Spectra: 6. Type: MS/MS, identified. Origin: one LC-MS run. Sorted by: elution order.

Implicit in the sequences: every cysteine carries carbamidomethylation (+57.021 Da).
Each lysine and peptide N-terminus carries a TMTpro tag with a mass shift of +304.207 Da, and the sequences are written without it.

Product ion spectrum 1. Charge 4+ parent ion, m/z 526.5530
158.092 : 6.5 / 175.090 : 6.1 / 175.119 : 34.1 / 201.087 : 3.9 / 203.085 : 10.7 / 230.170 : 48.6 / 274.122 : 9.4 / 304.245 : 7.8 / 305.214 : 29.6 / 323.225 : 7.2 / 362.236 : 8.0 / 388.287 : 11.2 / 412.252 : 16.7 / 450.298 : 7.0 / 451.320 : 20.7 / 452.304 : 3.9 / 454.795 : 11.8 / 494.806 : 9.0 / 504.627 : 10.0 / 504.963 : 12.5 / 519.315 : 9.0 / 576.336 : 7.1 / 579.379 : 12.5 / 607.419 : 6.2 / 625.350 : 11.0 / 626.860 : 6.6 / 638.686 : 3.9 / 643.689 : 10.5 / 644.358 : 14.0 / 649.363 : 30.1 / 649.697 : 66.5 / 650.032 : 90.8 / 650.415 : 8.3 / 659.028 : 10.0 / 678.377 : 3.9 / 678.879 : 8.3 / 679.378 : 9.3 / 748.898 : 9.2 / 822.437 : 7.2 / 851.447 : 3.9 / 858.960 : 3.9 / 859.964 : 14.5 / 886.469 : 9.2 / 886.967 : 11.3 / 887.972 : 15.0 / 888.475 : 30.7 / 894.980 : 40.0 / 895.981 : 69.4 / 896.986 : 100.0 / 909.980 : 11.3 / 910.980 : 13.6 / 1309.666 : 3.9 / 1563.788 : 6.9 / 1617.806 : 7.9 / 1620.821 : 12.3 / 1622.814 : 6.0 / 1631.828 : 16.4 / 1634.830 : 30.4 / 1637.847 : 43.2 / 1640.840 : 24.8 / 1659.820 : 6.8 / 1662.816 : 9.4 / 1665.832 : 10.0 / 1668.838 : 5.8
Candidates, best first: {"GKNENESEKR": 0.90}
Mods: only the fixed ones | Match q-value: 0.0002
Assignments: [(175.119, "y1 +R"), (607.419, "y2 +K"), (412.252, "y4++ +SE"), (1309.666, "y8"), (362.236, "b1 +G"), (454.795, "b3++ +KN"), (519.315, "b4++ +E"), (576.336, "b5++ +N"), (748.898, "b8++ +ESE"), (158.092, "y1-NH3"), (305.214, "cleaved tag")]

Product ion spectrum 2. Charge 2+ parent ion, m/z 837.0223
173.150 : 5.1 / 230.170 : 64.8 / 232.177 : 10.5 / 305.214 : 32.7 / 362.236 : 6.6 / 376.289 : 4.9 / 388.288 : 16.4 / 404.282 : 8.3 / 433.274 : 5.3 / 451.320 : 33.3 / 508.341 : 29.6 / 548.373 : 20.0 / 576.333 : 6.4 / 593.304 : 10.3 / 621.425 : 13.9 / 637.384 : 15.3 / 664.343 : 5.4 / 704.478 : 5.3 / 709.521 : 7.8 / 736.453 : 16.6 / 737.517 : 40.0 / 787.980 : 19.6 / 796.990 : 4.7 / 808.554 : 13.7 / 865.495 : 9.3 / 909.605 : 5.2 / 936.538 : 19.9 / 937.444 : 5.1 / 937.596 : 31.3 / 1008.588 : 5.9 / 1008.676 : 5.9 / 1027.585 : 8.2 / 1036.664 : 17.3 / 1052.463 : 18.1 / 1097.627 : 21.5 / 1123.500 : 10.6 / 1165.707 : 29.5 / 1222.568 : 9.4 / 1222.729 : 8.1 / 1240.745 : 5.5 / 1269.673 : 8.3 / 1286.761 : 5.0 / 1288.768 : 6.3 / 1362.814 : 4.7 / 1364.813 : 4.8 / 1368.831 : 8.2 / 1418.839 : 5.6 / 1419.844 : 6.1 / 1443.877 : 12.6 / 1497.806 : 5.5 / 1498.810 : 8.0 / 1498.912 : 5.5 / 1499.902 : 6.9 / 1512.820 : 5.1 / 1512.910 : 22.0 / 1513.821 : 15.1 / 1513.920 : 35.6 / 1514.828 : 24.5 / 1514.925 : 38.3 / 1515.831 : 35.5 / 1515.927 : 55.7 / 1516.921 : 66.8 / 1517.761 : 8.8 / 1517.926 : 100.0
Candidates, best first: {"KAEVEGK": 0.99}
Mods: only the fixed ones | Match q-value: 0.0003
Assignments: [(451.320, "y1 +K"), (508.341, "y2 +G"), (637.384, "y3 +E"), (736.453, "y4 +V"), (865.495, "y5 +E"), (936.538, "y6 +A"), (737.517, "b1 +K"), (808.554, "b2 +A"), (937.596, "b3 +E"), (1036.664, "b4 +V"), (1165.707, "b5 +E"), (1222.729, "b6 +G"), (709.521, "a1"), (909.605, "a3"), (1008.676, "a4"), (305.214, "cleaved tag")]

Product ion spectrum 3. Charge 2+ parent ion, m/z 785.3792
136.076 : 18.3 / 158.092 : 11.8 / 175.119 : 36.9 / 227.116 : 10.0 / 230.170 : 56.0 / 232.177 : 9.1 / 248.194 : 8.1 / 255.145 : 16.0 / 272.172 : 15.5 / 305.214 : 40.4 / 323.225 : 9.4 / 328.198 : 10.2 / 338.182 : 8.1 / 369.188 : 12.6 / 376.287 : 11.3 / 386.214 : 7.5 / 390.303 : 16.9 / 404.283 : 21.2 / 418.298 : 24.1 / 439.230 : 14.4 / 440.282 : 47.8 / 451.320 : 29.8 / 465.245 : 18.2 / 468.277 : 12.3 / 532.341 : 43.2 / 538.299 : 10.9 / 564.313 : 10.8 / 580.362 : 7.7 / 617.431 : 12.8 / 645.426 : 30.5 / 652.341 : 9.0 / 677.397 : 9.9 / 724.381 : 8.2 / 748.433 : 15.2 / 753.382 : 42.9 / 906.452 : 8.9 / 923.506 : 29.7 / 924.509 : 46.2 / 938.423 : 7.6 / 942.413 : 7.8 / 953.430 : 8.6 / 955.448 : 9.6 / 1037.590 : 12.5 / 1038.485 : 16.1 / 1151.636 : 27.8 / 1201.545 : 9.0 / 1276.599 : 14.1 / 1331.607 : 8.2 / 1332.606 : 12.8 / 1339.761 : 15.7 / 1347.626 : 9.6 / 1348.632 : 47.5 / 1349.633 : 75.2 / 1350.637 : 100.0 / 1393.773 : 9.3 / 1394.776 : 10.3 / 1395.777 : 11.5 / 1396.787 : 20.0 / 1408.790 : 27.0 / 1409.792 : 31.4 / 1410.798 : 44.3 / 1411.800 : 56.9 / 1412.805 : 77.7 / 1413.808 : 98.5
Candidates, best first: {"YM[Oxidation]ACCLLYR": 0.90}
Mods: oxidation on M2 | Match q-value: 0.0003
Assignments: [(175.119, "y1 +R"), (338.182, "y2 +Y"), (724.381, "y5 +CLL"), (955.448, "y7 +AC"), (468.277, "b1 +Y"), (158.092, "y1-NH3"), (938.423, "y7-NH3"), (1038.485, "y8-CH4SO"), (942.413, "b5-CH4SO"), (440.282, "a1"), (753.382, "parent-CH4SO++"), (136.076, "immonium Y"), (305.214, "cleaved tag")]

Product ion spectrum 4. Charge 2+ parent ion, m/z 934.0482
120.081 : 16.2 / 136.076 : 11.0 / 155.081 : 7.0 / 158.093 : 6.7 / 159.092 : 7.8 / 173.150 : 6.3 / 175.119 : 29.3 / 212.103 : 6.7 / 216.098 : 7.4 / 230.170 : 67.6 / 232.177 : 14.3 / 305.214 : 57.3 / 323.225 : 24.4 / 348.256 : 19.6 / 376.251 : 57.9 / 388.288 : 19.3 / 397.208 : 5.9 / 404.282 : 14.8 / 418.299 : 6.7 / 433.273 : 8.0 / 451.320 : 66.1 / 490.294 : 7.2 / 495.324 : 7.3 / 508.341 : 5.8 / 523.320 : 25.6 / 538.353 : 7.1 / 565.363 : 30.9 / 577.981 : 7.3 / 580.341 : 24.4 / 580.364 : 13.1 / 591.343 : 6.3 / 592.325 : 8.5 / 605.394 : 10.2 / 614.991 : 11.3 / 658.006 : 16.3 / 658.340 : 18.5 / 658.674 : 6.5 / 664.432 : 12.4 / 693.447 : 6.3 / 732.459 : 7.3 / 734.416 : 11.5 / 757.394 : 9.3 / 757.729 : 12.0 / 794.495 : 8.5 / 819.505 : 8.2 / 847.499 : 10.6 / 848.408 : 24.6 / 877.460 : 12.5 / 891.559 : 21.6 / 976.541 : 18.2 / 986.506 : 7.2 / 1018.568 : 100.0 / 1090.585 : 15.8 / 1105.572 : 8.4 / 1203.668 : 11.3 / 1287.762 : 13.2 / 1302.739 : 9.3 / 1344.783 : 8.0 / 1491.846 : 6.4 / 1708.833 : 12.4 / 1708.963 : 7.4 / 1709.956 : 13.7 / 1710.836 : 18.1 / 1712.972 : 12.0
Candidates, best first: {"AFGPGLEGGLVNK": 0.99}
Mods: only the fixed ones | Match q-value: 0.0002
Assignments: [(451.320, "y1 +K"), (565.363, "y2 +N"), (664.432, "y3 +V"), (891.559, "y6 +GGL"), (1287.762, "y10"), (1344.783, "y11 +G"), (1491.846, "y12 +F"), (376.251, "b1 +A"), (523.320, "b2 +F"), (580.341, "b3 +G"), (734.416, "b5 +PG"), (847.499, "b6 +L"), (976.541, "b7 +E"), (1090.585, "b9 +GG"), (1203.668, "b10 +L"), (1302.739, "b11 +V"), (348.256, "a1"), (495.324, "a2"), (819.505, "a6"), (212.103, "GPG internal"), (397.208, "PGLE internal"), (120.081, "immonium F"), (305.214, "cleaved tag")]

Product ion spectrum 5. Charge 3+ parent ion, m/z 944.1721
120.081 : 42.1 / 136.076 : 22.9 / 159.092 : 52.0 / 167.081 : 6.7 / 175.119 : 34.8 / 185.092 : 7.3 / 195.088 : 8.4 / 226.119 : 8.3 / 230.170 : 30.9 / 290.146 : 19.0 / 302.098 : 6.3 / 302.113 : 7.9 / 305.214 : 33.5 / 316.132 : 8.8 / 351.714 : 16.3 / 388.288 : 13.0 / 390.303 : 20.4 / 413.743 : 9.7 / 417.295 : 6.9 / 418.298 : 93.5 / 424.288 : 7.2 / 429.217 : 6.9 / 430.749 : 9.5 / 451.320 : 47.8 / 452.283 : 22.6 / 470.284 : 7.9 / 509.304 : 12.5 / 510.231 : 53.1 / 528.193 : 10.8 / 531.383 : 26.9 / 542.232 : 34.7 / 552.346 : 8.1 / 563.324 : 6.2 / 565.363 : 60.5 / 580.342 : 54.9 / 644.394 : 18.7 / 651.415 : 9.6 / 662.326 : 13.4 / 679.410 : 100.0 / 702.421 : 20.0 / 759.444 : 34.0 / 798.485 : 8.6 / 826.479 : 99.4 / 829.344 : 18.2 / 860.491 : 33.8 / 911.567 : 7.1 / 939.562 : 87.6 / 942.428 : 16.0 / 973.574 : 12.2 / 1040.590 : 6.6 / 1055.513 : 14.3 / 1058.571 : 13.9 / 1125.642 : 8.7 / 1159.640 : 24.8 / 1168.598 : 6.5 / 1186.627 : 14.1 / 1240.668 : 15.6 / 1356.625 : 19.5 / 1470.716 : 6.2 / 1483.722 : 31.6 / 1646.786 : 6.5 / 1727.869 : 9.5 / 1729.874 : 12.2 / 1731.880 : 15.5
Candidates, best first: {"FGAVFLWDTGSSVGEITGHNK": 0.99}
Mods: only the fixed ones | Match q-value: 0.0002
Assignments: [(451.320, "y1 +K"), (565.363, "y2 +N"), (702.421, "y3 +H"), (351.714, "y3++"), (759.444, "y4 +G"), (860.491, "y5 +T"), (430.749, "y5++"), (973.574, "y6 +I"), (1159.640, "y8 +GE"), (452.283, "b1 +F"), (509.304, "b2 +G"), (580.342, "b3 +A"), (679.410, "b4 +V"), (826.479, "b5 +F"), (939.562, "b6 +L"), (1125.642, "b7 +W"), (1240.668, "b8 +D"), (424.288, "a1"), (552.346, "a3"), (651.415, "a4"), (798.485, "a5"), (911.567, "a6"), (195.088, "GH internal"), (302.113, "WD internal"), (120.081, "immonium F"), (159.092, "immonium W"), (305.214, "cleaved tag")]

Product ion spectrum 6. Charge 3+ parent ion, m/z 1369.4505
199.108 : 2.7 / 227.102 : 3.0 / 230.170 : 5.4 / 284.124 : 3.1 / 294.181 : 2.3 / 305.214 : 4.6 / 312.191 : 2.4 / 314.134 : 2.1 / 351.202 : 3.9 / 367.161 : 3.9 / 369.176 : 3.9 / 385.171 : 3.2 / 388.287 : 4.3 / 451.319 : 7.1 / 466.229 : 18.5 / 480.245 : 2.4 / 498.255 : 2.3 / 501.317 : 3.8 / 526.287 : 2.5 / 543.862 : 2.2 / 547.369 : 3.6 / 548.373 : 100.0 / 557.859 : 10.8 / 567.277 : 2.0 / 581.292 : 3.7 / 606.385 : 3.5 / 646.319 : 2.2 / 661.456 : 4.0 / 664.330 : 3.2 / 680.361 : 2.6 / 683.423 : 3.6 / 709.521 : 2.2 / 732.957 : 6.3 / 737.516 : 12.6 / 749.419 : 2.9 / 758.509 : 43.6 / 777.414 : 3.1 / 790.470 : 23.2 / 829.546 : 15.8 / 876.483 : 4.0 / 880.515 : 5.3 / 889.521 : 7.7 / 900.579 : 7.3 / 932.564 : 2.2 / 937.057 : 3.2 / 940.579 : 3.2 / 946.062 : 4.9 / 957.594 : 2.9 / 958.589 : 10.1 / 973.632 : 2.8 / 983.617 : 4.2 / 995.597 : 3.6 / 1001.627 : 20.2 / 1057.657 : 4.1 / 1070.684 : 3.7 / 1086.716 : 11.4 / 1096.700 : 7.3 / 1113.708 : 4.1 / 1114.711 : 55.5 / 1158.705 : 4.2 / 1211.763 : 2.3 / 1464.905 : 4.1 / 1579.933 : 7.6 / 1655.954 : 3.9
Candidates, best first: {"KYTLPPGVDPTLVSSSLSPEGTLTVEAPLPK": 0.99}
Mods: only the fixed ones | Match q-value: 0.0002
Assignments: [(451.319, "y1 +K"), (548.373, "y2 +P"), (661.456, "y3 +L"), (758.509, "y4 +P"), (829.546, "y5 +A"), (958.589, "y6 +E"), (1057.657, "y7 +V"), (1158.705, "y8 +T"), (1655.954, "y13"), (737.516, "b1 +K"), (900.579, "b2 +Y"), (1001.627, "b3 +T"), (501.317, "b3++"), (1114.711, "b4 +L"), (557.859, "b4++"), (1211.763, "b5 +P"), (606.385, "b5++"), (683.423, "b7++ +PG"), (1464.905, "b8 +V"), (732.957, "b8++"), (1579.933, "b9 +D"), (790.470, "b9++"), (889.521, "b11++ +PT"), (946.062, "b12++ +L"), (995.597, "b13++ +V"), (940.579, "y6-H2O"), (983.617, "b3-H2O"), (1096.700, "b4-H2O"), (880.515, "b11-H2O++"), (937.057, "b12-H2O++"), (709.521, "a1"), (973.632, "a3"), (1086.716, "a4"), (199.108, "PT internal"), (227.102, "PE internal"), (284.124, "PEG internal"), (294.181, "TLP-H2O internal"), (312.191, "TLP internal"), (314.134, "DPT internal"), (351.202, "PPGV internal"), (369.176, "PGVD internal"), (385.171, "PEGT internal"), (466.229, "PPGVD internal"), (498.255, "PEGTL internal"), (567.277, "PGVDPT internal"), (305.214, "cleaved tag")]

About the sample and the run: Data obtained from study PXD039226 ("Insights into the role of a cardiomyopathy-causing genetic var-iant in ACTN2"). Species of origin: Mus musculus. The study asks how the cardiomyopathy-causing Actn2 p.Met228Thr missense variant affects the developing heart, using homozygous mouse embryos, which die before birth. Ventricles from wild-type and homozygous E15.5 embryos (6 per group) were compared by TMT-labelled quantitative proteomics, multiplexed in a single run. Conditions of this sample: strain: C57BL/6J; material: embryonic heart ventricle; time: embryonic day 15.5; multiplexed genotypes: wild type and homozygous Actn2 p.Met228Thr (6 each). Cleaved with trypsin. Acquisition instrument: Q Exactive HF.